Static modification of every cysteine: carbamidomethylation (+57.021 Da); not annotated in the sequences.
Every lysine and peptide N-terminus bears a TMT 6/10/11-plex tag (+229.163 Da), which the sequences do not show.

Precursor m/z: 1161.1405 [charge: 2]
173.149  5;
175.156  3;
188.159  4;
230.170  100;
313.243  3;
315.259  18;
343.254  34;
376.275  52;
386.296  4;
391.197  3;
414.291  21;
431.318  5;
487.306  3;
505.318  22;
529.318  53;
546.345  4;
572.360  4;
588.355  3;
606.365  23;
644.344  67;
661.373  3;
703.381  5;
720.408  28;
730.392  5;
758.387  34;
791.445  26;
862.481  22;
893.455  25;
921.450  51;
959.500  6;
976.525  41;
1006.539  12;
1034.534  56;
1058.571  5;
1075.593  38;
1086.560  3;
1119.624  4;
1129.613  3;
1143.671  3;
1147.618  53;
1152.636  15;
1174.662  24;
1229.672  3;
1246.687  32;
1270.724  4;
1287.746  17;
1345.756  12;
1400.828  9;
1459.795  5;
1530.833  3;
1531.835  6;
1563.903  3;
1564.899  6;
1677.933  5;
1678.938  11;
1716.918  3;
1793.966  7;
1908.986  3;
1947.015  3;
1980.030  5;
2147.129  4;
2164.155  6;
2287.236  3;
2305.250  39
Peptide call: LADDNYLLVVNAANTEK
Confidence: very strong
PTMs: only the fixed ones; Elemental formula: C97[13C]8H171N23[15N]2O33; Matched intensity: 88%
What each peak is:
  376.275 y1
  505.318 y2
  606.365 y3
  720.408 y4
  791.445 y5
  862.481 y6
  976.525 y7
  1075.593 y8
  1174.662 y9
  1287.746 y10
  1400.828 y11
  1563.903 y12
  1677.933 y13
  343.254 b1
  414.291 b2
  529.318 b3
  644.344 b4
  758.387 b5
  921.450 b6
  1034.534 b7
  1147.618 b8
  1246.687 b9
  1345.756 b10
  1459.795 b11
  1530.833 b12
  487.306 y2-H2O
  588.355 y3-H2O
  703.381 y4-NH3
  959.500 y7-NH3
  1058.571 y8-NH3
  1270.724 y10-NH3
  1129.613 b8-H2O
  315.259 a1
  386.296 a2
  730.392 a5
  893.455 a6
  1006.539 a7
  1119.624 a8
  1152.636 prec-NH3++
  391.197 internal NYL
  230.170 whole tag

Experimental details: Biological source: Staphylococcus aureus. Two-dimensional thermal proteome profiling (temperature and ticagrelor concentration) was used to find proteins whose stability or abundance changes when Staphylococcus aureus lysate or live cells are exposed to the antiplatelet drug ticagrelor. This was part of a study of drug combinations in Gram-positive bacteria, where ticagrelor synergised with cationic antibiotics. The sample: tmt mix: ticagrelor doses and temperatures (2D thermal proteome profiling). Digestion: trypsin. Spectra from Q Exactive.